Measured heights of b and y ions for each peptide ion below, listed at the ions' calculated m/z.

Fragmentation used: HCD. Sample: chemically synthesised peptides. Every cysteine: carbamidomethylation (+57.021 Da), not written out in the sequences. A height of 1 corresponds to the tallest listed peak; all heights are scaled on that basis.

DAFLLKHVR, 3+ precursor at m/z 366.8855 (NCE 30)
175.119:0.270 [y1]
187.071:0.260 [b2]
206.127:0.130 [y3++]
270.174:0.190 [y4++]
274.187:0.200 [y2]
326.716:0.460 [y5++]
334.140:0.050 [b3]
383.258:0.560 [y6++]
411.246:1.000 [y3]
456.793:0.500 [y7++]
492.311:0.070 [y8++]
539.341:0.950 [y4]
652.425:0.920 [y5]
765.509:0.130 [y6]

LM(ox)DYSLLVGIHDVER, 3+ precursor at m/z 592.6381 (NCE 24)
175.119:0.037 [y1]
261.127:0.123 [b2]
328.162:0.074 [y5++]
376.154:0.062 [b3]
403.230:0.012 [y3]
413.214:0.062 [y7++]
462.749:0.086 [y8++]
518.257:0.062 [y4]
519.291:0.074 [y9++]
539.217:0.037 [b4]
575.833:0.074 [y10++]
619.349:0.173 [y11++]
655.316:0.111 [y5]
700.880:0.148 [y12++]
736.876:0.049 [b13++]
739.333:0.037 [b6]
758.394:1.000 [y13++]
801.398:0.025 [b14++]
825.421:0.198 [y7]
831.911:0.346 [y14++]
852.417:0.025 [b7]
924.490:0.086 [y8]
1008.507:0.025 [b9]
1037.574:0.049 [y9]

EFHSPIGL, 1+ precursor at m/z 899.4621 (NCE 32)
302.207:0.040 [y3]
399.260:0.420 [y4]
414.177:1.000 [b3]
486.292:0.230 [y5]
501.209:0.860 [b4]
598.262:0.070 [b5]
623.351:0.160 [y6]
711.346:0.100 [b6]
768.367:0.050 [b7]

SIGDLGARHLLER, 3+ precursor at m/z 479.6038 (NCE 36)
175.119:0.280 [y1]
201.123:0.100 [b2]
258.145:0.010 [b3]
304.162:0.030 [y2]
334.198:0.020 [y5++]
412.248:0.010 [y6++]
417.246:0.050 [y3]
447.767:0.010 [y7++]
476.278:0.100 [y8++]
530.330:0.060 [y4]
532.820:0.940 [y9++]
590.333:0.060 [y10++]
618.844:1.000 [y11++]
667.389:0.120 [y5]
675.386:0.040 [y12++]

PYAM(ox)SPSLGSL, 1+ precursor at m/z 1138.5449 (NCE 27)
261.123:0.050 [b2]
332.160:0.160 [b3]
389.239:0.040 [y4]
476.271:0.020 [y5]
479.196:0.340 [b4]
566.228:0.590 [b5]
573.324:1.000 [y6]
660.356:0.380 [y7]
663.281:0.090 [b6]
750.313:0.150 [b7]
807.392:0.100 [y8]
863.397:0.440 [b8]
878.429:0.160 [y9]
920.418:0.180 [b9]
1007.450:0.240 [b10]
1041.492:0.030 [y10]

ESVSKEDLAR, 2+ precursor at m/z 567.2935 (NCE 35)
175.119:0.240 [y1]
217.082:0.290 [b2]
246.156:0.070 [y2]
316.150:0.050 [b3]
359.240:0.420 [y3]
366.206:0.160 [y6++]
403.182:0.030 [b4]
409.722:0.410 [y7++]
459.256:0.210 [y8++]
474.267:0.300 [y4]
502.772:0.290 [y9++]
531.277:0.010 [b5]
603.310:0.780 [y5]
660.320:0.010 [b6]
731.405:0.390 [y6]
775.347:0.030 [b7]
818.437:1.000 [y7]
917.505:0.150 [y8]
1004.537:0.030 [y9]

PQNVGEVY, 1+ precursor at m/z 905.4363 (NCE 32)
226.119:0.540 [b2]
340.162:1.000 [b3]
439.230:0.440 [b4]
496.251:0.040 [b5]
625.294:0.300 [b6]
724.362:0.140 [b7]

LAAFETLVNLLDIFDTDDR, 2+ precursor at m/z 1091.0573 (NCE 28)
175.119:0.210 [y1]
185.128:0.170 [b2]
256.166:0.320 [b3]
290.146:0.270 [y2]
403.234:0.120 [b4]
405.173:0.100 [y3]
506.221:0.280 [y4]
532.277:0.140 [b5]
621.247:0.320 [y5]
633.324:0.440 [b6]
746.408:0.310 [b7]
768.316:0.630 [y6]
845.477:0.280 [b8]
881.400:0.370 [y7]
959.520:0.130 [b9]
996.427:0.790 [y8]
1072.604:0.310 [b10]
1109.511:0.850 [y9]
1222.595:0.350 [y10]
1300.715:0.040 [b12]
1336.638:1.000 [y11]
1435.706:0.680 [y12]
1548.790:0.170 [y13]
1649.838:0.120 [y14]

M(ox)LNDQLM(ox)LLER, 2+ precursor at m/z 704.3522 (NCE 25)
175.119:0.350 [y1]
261.127:1.000 [b2]
304.162:0.680 [y2]
375.170:0.340 [b3]
417.246:0.560 [y3]
459.758:0.030 [y7++]
490.197:0.280 [b4]
517.271:0.020 [y8++]
530.330:0.540 [y4]
574.292:0.180 [y9++]
618.255:0.210 [b5]
630.834:0.070 [y10++]
677.365:0.690 [y5]
731.339:0.150 [b6]
790.449:0.530 [y6]
878.375:0.080 [b7]
918.508:0.290 [y7]
991.459:0.070 [b8]
1033.535:0.470 [y8]
1104.543:0.060 [b9]
1147.578:0.900 [y9]
1233.585:0.040 [b10]
1260.662:0.070 [y10]

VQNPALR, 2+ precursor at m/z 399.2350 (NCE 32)
175.119:0.160 [y1]
228.134:0.260 [b2]
228.650:0.120 [y4++]
288.203:0.040 [y2]
342.177:0.030 [b3]
359.240:0.060 [y3]
456.293:0.710 [y4]
570.336:1.000 [y5]
698.394:0.200 [y6]

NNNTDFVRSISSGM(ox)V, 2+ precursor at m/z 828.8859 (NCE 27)
118.086:0.030 [y1]
229.093:1.000 [b2]
265.122:0.580 [y2]
322.143:0.480 [y3]
343.136:0.230 [b3]
409.175:0.350 [y4]
444.184:0.180 [b4]
496.207:0.660 [y5]
524.744:0.070 [b9++]
559.211:0.190 [b5]
609.291:0.050 [y6]
624.802:0.070 [b11++]
696.323:0.050 [y7]
696.829:0.140 [b13++]
770.346:0.200 [b14++]
805.348:0.090 [b7]
852.424:0.720 [y8]
951.493:0.430 [y9]
961.449:0.200 [b8]
1048.481:0.110 [b9]
1098.561:0.420 [y10]
1161.565:0.890 [b10]
1213.588:0.580 [y11]
1248.597:0.510 [b11]
1314.636:0.420 [y12]
1335.629:0.270 [b12]
1392.650:0.250 [b13]
1428.679:0.310 [y13]